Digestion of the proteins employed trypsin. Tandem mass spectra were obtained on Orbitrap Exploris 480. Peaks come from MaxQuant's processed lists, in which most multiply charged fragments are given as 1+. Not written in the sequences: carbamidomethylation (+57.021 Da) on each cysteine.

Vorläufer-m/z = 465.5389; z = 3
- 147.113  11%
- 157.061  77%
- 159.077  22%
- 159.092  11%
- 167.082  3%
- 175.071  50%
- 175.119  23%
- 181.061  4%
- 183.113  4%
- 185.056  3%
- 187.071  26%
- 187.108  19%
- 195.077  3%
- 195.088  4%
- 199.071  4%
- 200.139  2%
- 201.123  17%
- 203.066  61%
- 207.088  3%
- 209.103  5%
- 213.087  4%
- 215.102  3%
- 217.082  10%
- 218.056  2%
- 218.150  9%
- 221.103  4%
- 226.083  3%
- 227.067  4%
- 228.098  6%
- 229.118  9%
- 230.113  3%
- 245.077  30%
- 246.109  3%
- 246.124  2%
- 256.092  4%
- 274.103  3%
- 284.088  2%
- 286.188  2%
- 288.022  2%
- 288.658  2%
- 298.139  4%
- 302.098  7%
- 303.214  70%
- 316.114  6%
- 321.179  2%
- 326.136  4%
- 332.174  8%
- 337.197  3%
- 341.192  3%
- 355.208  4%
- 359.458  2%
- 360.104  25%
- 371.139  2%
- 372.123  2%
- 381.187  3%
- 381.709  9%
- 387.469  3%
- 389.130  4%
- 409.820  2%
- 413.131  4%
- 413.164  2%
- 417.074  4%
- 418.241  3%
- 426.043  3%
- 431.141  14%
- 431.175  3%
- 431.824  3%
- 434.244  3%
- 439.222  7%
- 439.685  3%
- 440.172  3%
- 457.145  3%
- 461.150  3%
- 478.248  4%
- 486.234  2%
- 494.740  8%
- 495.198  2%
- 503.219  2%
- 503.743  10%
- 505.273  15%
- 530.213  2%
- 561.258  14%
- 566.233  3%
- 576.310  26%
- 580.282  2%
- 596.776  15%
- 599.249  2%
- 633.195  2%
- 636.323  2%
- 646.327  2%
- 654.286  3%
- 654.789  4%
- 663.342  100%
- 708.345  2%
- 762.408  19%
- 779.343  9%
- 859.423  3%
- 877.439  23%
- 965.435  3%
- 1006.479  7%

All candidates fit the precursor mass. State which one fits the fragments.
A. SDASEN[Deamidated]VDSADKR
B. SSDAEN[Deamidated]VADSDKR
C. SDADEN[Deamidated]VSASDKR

Which one? C, SDADEN[Deamidated]VSASDKR.

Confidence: 99%
Annotated peaks: 175.119 (y1+); 303.214 (y2+); 418.241 (y3+); 505.273 (y4+); 576.310 (y5+); 288.658 (y5++); 663.342 (y6+); 332.174 (y6++); 762.408 (y7+); 381.709 (y7++); 877.439 (y8+); 439.222 (y8++); 1006.479 (y9+); 503.743 (y9++); 561.258 (y10++); 596.776 (y11++); 654.286 (y12++); 203.066 (b2+); 274.103 (b3+); 389.130 (b4+); 633.195 (b6+); 286.188 (y2-NH3+); 859.423 (y8-H2O+); 494.740 (y9-H2O++); 185.056 (b2-H2O+); 256.092 (b3-H2O+); 175.071 (a2+); 246.109 (a3+); 159.077 (int(SA)); 187.071 (int(DA)); 187.108 (int(VS)); 215.102 (int(N[Deamidated]V)); 217.082 (int(DE-CO)); 227.067 (int(DE-H2O)); 245.077 (int(DE)); 302.098 (int(DAD)); 316.114 (int(ADE)); 360.104 (int(DEN[Deamidated])); 431.141 (int(DADE)); 431.175 (int(EN[Deamidated]VS)); 654.789 (y12++ 13C)